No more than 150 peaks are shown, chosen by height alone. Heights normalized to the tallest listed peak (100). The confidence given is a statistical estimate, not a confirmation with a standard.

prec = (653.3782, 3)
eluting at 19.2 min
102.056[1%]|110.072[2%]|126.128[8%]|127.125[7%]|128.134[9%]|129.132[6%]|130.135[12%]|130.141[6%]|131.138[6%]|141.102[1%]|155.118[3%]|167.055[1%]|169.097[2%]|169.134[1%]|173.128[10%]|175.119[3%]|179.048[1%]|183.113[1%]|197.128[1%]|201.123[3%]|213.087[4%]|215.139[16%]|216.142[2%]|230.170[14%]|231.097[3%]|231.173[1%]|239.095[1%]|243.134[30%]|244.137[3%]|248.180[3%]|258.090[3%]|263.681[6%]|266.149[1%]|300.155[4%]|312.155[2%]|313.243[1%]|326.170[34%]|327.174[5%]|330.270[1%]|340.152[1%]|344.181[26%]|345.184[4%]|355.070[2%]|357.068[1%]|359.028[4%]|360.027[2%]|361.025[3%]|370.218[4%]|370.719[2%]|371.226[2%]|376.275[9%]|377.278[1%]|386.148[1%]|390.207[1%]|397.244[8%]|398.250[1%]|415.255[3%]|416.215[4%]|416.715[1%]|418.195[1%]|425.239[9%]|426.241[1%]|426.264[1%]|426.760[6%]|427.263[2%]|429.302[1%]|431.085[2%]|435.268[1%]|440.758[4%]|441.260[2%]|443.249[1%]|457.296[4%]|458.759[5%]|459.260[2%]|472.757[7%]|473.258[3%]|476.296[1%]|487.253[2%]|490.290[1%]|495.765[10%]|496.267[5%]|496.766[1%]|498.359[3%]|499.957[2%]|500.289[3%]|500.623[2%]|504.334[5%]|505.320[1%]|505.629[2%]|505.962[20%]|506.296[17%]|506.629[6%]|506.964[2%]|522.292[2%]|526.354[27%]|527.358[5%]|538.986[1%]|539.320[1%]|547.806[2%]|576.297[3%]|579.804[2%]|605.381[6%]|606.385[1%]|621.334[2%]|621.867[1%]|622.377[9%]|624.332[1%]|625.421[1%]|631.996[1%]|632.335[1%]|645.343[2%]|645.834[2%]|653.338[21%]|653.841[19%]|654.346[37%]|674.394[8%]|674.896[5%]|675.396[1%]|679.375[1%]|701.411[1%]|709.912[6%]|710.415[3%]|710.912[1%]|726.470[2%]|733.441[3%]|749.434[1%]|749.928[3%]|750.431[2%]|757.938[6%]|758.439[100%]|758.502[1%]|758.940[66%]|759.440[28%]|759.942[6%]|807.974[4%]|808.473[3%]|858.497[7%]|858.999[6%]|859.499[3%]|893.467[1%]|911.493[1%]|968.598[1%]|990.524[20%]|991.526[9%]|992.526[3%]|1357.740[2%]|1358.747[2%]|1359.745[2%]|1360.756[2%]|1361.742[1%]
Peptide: LETVPAK[TMT6plex]PC[Carbamidomethyl]QTQK[TMT6plex], high, 99%
Chemical formula: C80[13C]8H150N20[15N]2O25S | Monoisotopic mass: 1957.1072 Da | Bond coverage: 11 of 12 | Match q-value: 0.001 | Precursor neutral mass: 1957.113 Da | Residues whose order the peaks leave open: L1-E2
Ions assigned:
376.275  y1
504.334  y2
605.381  y3
733.441  y4
893.467  y5
990.524  y6
495.765  y6(2+)
674.394  y7(2+)
709.912  y8(2+)
758.439  y9(2+)
807.974  y10(2+)
538.986  y10(3+)
858.497  y11(2+)
243.134  b2
344.181  b3
443.249  b4
968.598  b7
487.253  y6-NH3(2+)
749.434  y9-H2O(2+)
749.928  y9-NH3(2+)
326.170  b3-H2O
425.239  b4-H2O
522.292  b5-H2O
215.139  a2
415.255  a4
141.102  PA-CO internal
169.097  PA internal
169.134  VP-CO internal
173.128  TV-CO internal
183.113  TV-H2O internal
197.128  VP internal
201.123  TV internal
213.087  ET-H2O internal
231.097  ET internal
258.090  PC[Carbamidomethyl] internal
386.148  PC[Carbamidomethyl]Q internal
429.302  AK[TMT6plex] internal
526.354  PAK[TMT6plex] internal
625.421  VPAK[TMT6plex] internal
911.493  PAK[TMT6plex]PC[Carbamidomethyl]Q internal
102.056  imm(E)
230.170  cleaved tag
126.128  reporter
127.125  reporter
128.134  reporter
129.132  reporter
130.135  reporter
130.141  reporter
131.138  reporter
216.142  a2+i
231.173  cleaved tag+i
244.137  b2+i
327.174  b3-H2O+i
345.184  b3+i
377.278  y1+i
426.241  b4-H2O+i
496.267  y6(2+)+i
496.766  y6(2+)+2i
527.358  PAK[TMT6plex] internal+i
539.320  y10(3+)+i
606.385  y3+i
674.896  y7(2+)+i
675.396  y7(2+)+2i
710.415  y8(2+)+i
710.912  y8(2+)+2i
750.431  y9-NH3(2+)+i
758.940  y9(2+)+i
759.440  y9(2+)+2i
759.942  y9(2+)+3i
808.473  y10(2+)+i
858.999  y11(2+)+i
859.499  y11(2+)+2i
991.526  y6+i
992.526  y6+2i

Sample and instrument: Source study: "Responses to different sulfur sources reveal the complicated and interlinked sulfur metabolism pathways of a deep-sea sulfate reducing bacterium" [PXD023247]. The specimen is from Oceanidesulfovibrio marinus. Sample details: run type: fraction series; strain: CS1; material: cells. The proteins had been digested by trypsin. Fragment spectra were generated by HCD and measured on Q Exactive Plus.